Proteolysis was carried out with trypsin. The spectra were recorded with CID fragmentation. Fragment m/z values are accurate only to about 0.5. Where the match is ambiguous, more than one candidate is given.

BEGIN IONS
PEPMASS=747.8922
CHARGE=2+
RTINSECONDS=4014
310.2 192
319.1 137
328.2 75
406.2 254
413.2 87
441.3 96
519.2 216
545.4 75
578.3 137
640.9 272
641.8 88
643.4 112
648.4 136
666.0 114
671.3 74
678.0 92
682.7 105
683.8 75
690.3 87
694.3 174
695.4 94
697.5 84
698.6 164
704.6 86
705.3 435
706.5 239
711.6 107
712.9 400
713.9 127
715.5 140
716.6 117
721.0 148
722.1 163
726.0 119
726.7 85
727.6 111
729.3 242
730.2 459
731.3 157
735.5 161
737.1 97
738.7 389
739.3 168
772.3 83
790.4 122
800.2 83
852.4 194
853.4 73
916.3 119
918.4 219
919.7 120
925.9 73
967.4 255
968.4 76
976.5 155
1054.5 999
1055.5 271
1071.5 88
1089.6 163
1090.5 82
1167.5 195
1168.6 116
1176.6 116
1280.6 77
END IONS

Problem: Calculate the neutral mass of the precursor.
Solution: Applying (m/z − 1.00728) × 2 yields 1493.770 Da.

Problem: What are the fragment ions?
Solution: {"319.1": "y3", "406.2": "y4", "519.2": "y5", "648.4": "y6", "705.3": "y7", "852.4": "y8", "967.4": "y9", "1054.5": "y10", "1167.5": "y11", "1280.6": "y12", "640.9": "y12²⁺", "328.2": "b3", "441.3": "b4", "643.4": "b6", "790.4": "b7", "976.5": "b9", "1089.6": "b10", "1176.6": "b11", "310.2": "b3-H2O", "772.3": "b7-H2O", "1071.5": "b10-H2O", "413.2": "a4", "738.7": "p-H2O²⁺", "706.5": "y7+i", "853.4": "y8+i", "968.4": "y9+i", "1055.5": "y10+i", "1090.5": "b10+i", "1168.6": "y11+i"}

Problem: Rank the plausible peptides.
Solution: ITLISDFGEISGSR - 99%

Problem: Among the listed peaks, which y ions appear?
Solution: y3, y4, y5, y6, y7, y8, y9, y10, y11 and y12.

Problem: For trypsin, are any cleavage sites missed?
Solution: Zero missed sites.

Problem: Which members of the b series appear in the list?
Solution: b3, b4, b6, b7, b9, b10 and b11.